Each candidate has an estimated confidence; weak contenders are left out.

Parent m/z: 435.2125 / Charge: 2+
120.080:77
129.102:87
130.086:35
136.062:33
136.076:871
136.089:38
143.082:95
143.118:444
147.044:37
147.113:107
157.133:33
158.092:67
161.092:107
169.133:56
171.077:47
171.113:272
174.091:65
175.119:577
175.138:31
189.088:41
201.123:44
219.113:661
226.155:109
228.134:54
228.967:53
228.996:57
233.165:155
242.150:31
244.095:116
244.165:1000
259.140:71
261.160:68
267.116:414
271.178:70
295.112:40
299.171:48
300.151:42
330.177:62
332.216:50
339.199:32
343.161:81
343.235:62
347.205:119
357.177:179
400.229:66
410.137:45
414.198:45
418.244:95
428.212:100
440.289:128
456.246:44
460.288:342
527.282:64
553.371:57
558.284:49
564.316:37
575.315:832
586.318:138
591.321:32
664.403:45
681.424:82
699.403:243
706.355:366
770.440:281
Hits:
* YMDIATR [0.99]
PTMs: none
Calculated monoisotopic mass: 868.4113 Da
Intensity explained: 39%
Backbone bonds with an ion: 5 of 6
Precursor neutral mass: 868.410 Da
Stretches of unproven order: A5-T6
Peak annotations: y1 = 175.119, y3 = 347.205, y4 = 460.288, y5 = 575.315, y6 = 706.355, b2 = 295.112, b3 = 410.137, y1-NH3 = 158.092, y2-NH3 = 259.140, y3-NH3 = 330.177, y5-NH3 = 558.284, a2 = 267.116, imm. Y = 136.076

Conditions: Sample details: organism: Metallosphaera javensis; material: whole cells; treatment: none (host monoculture). The proteins had been digested by trypsin. Instrument: Orbitrap Exploris 480 (fragmentation by HCD).